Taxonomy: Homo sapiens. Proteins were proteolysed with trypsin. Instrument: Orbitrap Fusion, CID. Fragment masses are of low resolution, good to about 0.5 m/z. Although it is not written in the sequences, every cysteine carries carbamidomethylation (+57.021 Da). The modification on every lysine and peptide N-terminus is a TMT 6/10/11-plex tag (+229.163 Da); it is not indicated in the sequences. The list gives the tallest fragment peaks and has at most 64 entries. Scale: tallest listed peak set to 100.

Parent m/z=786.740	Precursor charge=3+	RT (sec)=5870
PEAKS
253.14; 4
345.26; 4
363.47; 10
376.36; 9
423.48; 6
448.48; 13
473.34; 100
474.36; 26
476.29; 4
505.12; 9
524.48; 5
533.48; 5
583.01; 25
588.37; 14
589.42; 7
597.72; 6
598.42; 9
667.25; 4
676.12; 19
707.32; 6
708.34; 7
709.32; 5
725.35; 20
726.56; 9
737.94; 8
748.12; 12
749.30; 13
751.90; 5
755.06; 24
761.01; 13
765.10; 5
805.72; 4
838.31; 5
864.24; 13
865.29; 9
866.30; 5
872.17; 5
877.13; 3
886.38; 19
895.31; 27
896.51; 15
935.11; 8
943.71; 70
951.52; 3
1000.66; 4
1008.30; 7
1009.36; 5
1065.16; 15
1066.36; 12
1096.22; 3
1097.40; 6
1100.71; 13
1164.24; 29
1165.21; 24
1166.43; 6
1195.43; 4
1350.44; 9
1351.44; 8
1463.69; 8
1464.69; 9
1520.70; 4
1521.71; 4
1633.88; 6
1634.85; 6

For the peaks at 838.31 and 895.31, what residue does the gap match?
Observed 57.00, residue mass 57.02, matched to glycine (G).

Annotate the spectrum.
y1 +K at 376.36, y2 +P at 473.34, y3 +D at 588.37, y4 +H at 725.35, y4++ at 363.47, y5 +L at 838.31, y6 +G at 895.31, y6++ at 448.48, y8++ +WI at 597.72, y11++ +SNV at 748.12, y12++ +D at 805.72, y16++ at 1000.66, b5 at 749.30, b6 +D at 864.24, b7 +S at 951.52, b8 +N at 1065.16, b9 +V at 1164.24, b9++ at 583.01, b10 +W at 1350.44, b10++ at 676.12, b11 +I at 1463.69, b12 +G at 1520.70, b12++ at 761.01, b13 +L at 1633.88, b14++ +H at 886.38, b15++ +D at 943.71, y4-H2O at 707.32, y4-NH3 at 708.34, b12-H2O++ at 751.90, a3 or y7++ at 505.12, y2 iso1 at 474.36, y3 iso1 at 589.42, b6 iso1 at 865.29, b8 iso1 at 1066.36, b9 iso1 at 1165.21, b10 iso1 at 1351.44, b11 iso1 at 1464.69, b12 iso1 at 1521.71, b13 iso1 at 1634.85

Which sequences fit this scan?
ESSTDDSNVWIGLHDPK [0.99]

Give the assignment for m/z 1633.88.
Ion b13 is the peak at m/z 1633.88: the first 13 residues (ESSTDDSNVWIGL), charge 1+.

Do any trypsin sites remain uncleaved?
No missed cleavages.

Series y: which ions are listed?
y1, y2, y3, y4, y5, y6, y8, y11, y12 and y16.